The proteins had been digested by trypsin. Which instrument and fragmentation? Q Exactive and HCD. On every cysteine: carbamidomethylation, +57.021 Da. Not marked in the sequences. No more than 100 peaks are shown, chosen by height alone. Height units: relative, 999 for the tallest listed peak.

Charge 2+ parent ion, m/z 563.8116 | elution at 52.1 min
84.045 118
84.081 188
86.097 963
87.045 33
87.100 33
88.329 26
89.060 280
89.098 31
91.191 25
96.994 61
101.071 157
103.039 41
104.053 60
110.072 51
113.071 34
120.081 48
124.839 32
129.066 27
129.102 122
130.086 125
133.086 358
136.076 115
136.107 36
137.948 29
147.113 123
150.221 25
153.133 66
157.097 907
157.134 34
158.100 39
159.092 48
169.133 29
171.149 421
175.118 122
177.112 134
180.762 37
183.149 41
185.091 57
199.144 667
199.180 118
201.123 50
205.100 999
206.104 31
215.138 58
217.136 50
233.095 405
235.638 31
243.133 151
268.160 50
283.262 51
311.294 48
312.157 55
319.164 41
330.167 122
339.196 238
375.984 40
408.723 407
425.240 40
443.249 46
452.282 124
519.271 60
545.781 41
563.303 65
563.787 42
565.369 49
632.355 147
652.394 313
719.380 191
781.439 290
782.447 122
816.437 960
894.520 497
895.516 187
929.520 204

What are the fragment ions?
84.045 E-H2O immonium, 86.097 L/I immonium, 87.100 L/I immonium isotope, 104.053 M immonium, 136.107 y1-NH3, 153.133 y1, 205.100 a2, 206.104 a2 isotope, 233.095 b2, 268.160 y2, 312.157 int(LES-H2O), 330.167 int(LES), 339.196 y3, 443.249 int(LESL), 452.282 y4, 652.394 y6, 781.439 y7, 782.447 y7 isotope, 894.520 y8, 895.516 y8 isotope

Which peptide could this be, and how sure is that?
1. TMLESLIADK(+6) - 0.99